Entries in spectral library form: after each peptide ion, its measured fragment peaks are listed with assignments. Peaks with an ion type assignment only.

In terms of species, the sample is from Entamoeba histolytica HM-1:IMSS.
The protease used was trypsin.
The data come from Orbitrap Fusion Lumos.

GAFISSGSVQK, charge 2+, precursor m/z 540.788
```
120.081=100.0 immonium F
129.066=4.9 b2
129.102=9.8 y1-H2O
130.086=3.7 y1-NH3
147.113=7.7 y1
187.108=1.2 internal SV
201.123=2.9 internal IS
219.113=1.3 internal AF
228.134=2.1 internal VQ
233.165=20.6 internal FI-CO
257.161=5.3 y2-H2O
258.145=7.9 y2-NH3
261.160=4.6 internal FI
275.171=9.5 y2
276.134=33.7 b3
319.125=2.2 internal SSGS
348.191=1.4 internal FIS
361.223=3.3 a4
372.189=1.8 internal GSVQ
374.240=3.7 y3
389.219=1.1 b4
461.272=1.9 y4
518.294=7.4 y5
531.784=1.7 p-H2O++
587.316=1.4 y6-H2O
605.325=16.1 y6
674.346=3.9 y7-H2O
675.336=2.5 y7-NH3
692.356=76.9 y7
787.425=1.5 y8-H2O
805.440=23.6 y8
952.508=3.8 y9
```
Conf.: near certain